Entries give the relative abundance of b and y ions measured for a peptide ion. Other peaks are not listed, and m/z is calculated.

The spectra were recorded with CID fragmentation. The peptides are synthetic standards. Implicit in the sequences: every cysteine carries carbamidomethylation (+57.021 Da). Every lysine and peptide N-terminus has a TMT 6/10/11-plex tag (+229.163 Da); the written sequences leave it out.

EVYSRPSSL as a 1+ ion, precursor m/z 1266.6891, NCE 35
359.213	50	b1+
403.219	10	y4+
458.281	120	b2+
559.320	20	y5+
621.345	230	b3+
646.352	30	y6+
708.377	130	b4+
809.415	30	y7+
864.478	519	b5+
908.484	999	y8+
1048.562	50	b7+
1135.594	200	b8+

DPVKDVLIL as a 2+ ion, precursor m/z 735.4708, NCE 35
345.197	170	b1+
449.792	30	b4++
507.305	400	b5++
541.318	10	b3+
556.839	220	b6++
613.381	999	b7++
669.924	919	b8++
929.623	10	y6+
1013.603	10	b5+
1112.672	10	b6+
1125.745	180	y8+
1225.756	10	b7+

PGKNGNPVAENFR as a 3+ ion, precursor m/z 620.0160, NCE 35
175.119	10	y1+
322.187	40	y2+
371.255	80	b3++
384.244	30	b2+
416.719	30	y7++
428.276	100	b4++
436.230	270	y3+
456.787	180	b5++
473.741	70	y8++
502.251	20	y9++
513.808	999	b6++
559.273	40	y10++
562.335	310	b7++
565.273	70	y4+
611.869	200	b8++
636.310	240	y5+
647.388	360	b9++
711.909	669	b10++
735.378	80	y6+
737.902	50	y11++
741.502	70	b3+
766.413	140	y12++
768.930	480	b11++
832.431	639	y7+
842.465	370	b12++
855.545	40	b4+
912.567	30	b5+
946.474	50	y8+
1003.496	70	y9+
1026.610	70	b6+
1117.538	50	y10+
1474.796	10	y11+

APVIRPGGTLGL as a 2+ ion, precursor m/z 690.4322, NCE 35
301.207	340	b1+
302.207	40	y3+
398.260	20	b2+
403.255	10	y4+
460.798	10	b7++
497.328	60	b3+
517.298	40	y6+
539.832	30	b9++
540.332	20	y11++
596.374	80	b10++
610.413	80	b4+
614.351	100	y7+
624.885	170	b11++
766.514	60	b5+
770.452	40	y8+
883.536	40	y9+
982.604	20	y10+
1079.657	999	y11+

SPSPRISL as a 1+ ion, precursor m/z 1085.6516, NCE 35
317.202	90	b1+
414.255	20	b2+
488.319	30	y4+
501.287	480	b3+
585.372	529	y5+
598.340	20	b4+
672.404	60	y6+
754.441	929	b5+
769.457	889	y7+
867.525	250	b6+
954.557	999	b7+

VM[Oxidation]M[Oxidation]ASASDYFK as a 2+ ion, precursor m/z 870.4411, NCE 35
329.239	20	b1+
376.276	410	y1+
444.737	10	y5++
476.274	90	b2+
523.771	240	y7++
632.808	20	y9++
686.407	130	y3+
706.325	60	y10++
781.379	10	b5+
801.434	20	y4+
852.416	140	b6+
888.466	220	y5+
939.448	60	b7+
959.504	190	y6+
1046.536	300	y7+
1054.475	999	b8+
1117.573	210	y8+
1217.538	110	b9+
1264.608	140	y9+
1364.606	170	b10+
1411.644	150	y10+

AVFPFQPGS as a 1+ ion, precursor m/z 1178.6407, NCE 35
400.276	90	b2+
547.344	330	b3+
632.304	60	y6+
644.397	20	b4+
779.372	90	y7+
791.465	130	b5+
878.441	10	y8+
919.524	999	b6+
1016.577	10	b7+
1073.598	50	b8+

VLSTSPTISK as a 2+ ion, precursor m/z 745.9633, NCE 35
329.239	559	b1+
376.276	150	y1+
387.750	10	y5++
442.323	450	b2+
463.308	420	y2+
481.790	10	y7++
529.355	340	b3+
576.392	100	y3+
581.848	20	y9++
630.402	320	b4+
677.440	60	y4+
717.434	649	b5+
774.492	999	y5+
861.524	490	y6+
915.535	90	b7+
962.572	380	y7+
1028.619	180	b8+
1049.604	599	y8+
1115.651	110	b9+
1162.688	649	y9+

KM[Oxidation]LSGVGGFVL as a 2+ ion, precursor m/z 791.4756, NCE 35
435.260	20	y4+
496.304	40	b5++
545.838	130	b6++
574.349	70	b7++
587.428	40	b1+
602.860	210	b8++
648.372	10	y7+
676.394	949	b9++
725.928	999	b10++
734.464	60	b2+
735.404	20	y8+
847.548	30	b3+
934.580	30	b4+
991.601	20	b5+
1090.669	60	b6+
1147.691	10	b7+
1204.712	20	b8+
1351.781	20	b9+

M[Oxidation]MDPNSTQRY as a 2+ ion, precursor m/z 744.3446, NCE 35
623.273	549	b3+
653.808	50	b9++
654.321	30	y5+
834.369	10	b5+
865.416	999	y7+
1022.448	10	b7+

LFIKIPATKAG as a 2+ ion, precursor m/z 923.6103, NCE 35
338.713	11	y5++
343.254	166	b1+
443.782	22	y7++
490.323	200	b2+
504.334	55	y3+
537.378	44	b5++
585.904	22	b6++
603.407	133	b3+
605.382	144	y4+
621.423	67	b7++
622.411	133	y8++
671.947	233	b8++
676.419	111	y5+
678.953	133	y9++
752.487	433	y10++
773.472	999	y6+
850.576	522	b9++
886.094	433	b10++
886.556	644	y7+
960.665	633	b4+
1073.749	599	b5+
1170.802	11	b6+
1241.839	44	b7+
1243.814	211	y8+
1342.886	33	b8+
1356.898	89	y9+
1503.966	133	y10+

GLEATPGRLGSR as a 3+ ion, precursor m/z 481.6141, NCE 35
175.119	60	y1+
287.192	30	b1+
294.682	40	y5++
319.172	60	y3+
371.720	120	y7++
400.276	120	b2+
422.243	30	y8++
432.257	170	y4+
457.762	999	y9++
506.293	90	b8++
522.283	30	y10++
529.318	689	b3+
562.835	10	b9++
578.825	30	y11++
591.346	20	b10++
600.355	360	b4+
634.862	240	b11++
645.379	140	y6+
701.403	230	b5+
742.432	40	y7+